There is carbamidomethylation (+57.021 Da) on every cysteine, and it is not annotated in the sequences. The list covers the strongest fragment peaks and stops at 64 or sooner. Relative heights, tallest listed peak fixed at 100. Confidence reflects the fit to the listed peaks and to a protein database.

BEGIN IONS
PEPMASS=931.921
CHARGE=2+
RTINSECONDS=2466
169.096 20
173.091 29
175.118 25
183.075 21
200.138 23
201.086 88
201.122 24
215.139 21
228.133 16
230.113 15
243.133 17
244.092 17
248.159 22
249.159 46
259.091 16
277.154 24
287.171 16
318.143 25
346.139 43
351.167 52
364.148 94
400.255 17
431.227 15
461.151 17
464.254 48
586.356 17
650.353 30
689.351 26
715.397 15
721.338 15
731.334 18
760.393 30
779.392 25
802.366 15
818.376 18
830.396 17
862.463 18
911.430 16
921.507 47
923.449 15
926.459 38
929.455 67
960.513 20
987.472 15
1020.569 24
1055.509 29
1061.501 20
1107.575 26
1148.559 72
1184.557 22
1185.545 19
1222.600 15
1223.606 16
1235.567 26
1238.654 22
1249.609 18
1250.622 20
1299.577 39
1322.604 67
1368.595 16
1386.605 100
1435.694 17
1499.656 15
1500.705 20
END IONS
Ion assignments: 351.17 is y3 +GM(ox)K, 464.25 is y4 +L, 650.35 is y6 +SV, 779.39 is y7 +E, 926.46 is y8 +F, 1055.51 is y9 +E, 1184.56 is y10 +E, 1299.58 is y11 +D, 1386.61 is y12 +S, 201.09 is b2 +EA, 364.15 is b3 +Y, 287.17 is y3-CH4SO, 400.26 is y4-CH4SO, 586.36 is y6-CH4SO, 715.40 is y7-CH4SO, 862.46 is y8-CH4SO, 1235.57 is y11-CH4SO, 1322.60 is y12-CH4SO, 1368.60 is y12-H2O, 1435.69 is y13-CH4SO, 183.08 is b2-H2O, 346.14 is b3-H2O, 173.09 is a2, 461.15 is SDEE internal
Suggested sequence: EAYLSDEEFESVLGM(ox)K [99%]
Formula: C81H123N17O31S
Calculated mass: 1861.8292 Da
Matched intensity: 49%
Cleavages seen: 11 of 15
Order taken from the database: E1-A2, S11-V12, G14-K16

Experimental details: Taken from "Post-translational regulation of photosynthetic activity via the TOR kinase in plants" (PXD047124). organism=Nicotiana benthamiana. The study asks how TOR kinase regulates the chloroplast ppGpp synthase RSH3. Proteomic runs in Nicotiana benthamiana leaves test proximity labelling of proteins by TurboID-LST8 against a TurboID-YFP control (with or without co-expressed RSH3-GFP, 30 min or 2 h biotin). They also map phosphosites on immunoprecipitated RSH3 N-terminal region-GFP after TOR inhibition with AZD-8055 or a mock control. Sample details: material: leaf; treatment: biotin labelling; time: 2 h; extract: streptavidin enrichment of biotinylated proteins. The digesting enzyme was trypsin. Acquisition details: instrument Q Exactive, fragmentation HCD.